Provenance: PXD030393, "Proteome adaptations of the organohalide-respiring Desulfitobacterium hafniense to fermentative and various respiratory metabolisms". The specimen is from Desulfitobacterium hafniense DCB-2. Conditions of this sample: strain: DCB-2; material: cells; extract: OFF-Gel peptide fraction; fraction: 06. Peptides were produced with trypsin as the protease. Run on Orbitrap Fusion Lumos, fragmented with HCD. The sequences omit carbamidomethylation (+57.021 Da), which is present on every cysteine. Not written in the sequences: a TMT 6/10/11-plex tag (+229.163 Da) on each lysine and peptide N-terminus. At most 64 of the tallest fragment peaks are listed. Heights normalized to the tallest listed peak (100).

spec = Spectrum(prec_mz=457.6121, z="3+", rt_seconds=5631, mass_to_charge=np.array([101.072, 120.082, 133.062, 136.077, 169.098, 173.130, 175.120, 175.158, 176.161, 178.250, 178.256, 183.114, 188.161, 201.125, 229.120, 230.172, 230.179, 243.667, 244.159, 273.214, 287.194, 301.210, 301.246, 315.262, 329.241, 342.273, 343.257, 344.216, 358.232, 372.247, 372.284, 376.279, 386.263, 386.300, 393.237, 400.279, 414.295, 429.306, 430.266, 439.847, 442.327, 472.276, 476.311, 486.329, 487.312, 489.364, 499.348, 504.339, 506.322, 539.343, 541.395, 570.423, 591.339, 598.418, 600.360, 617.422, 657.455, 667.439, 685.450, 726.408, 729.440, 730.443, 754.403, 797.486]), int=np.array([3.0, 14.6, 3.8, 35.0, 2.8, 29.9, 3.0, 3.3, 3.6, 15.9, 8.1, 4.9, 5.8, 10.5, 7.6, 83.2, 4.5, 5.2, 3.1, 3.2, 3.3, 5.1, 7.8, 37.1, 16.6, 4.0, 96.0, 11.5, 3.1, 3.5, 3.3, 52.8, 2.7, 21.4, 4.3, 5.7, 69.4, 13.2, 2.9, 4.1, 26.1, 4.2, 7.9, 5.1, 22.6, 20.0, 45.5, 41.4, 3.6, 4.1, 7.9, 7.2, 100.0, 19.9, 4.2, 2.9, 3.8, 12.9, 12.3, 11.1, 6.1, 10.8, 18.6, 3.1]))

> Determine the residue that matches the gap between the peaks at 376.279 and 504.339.
Measured gap 128.060 versus residue mass 128.059: a match to glutamine (Q).

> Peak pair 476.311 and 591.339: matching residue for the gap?
For a gap of 115.028, the match is aspartate (D), with residue mass 115.027.

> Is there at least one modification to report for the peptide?
No, none.

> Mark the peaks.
{"101.07": "Imm-Q", "120.08": "Imm-F", "136.08": "Imm-Y", "230.17": "tag ion", "244.16": "y2-NH3(2+)", "301.25": "a1", "329.24": "b1", "376.28": "y1", "476.31": "b2", "486.33": "y2-H2O", "487.31": "y2-NH3", "504.34": "y2", "591.34": "b3", "617.42": "y3", "726.41": "a4", "754.40": "b4"}

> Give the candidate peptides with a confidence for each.
VFDYIQK
ID confidence: high

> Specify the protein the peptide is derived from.
Rhamnan synthesis F (Dhaf_4462, B8FVR3), residues 240 to 246.

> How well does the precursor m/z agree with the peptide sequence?
Calculation gives m/z 457.6077, hence an error of +9.7 ppm.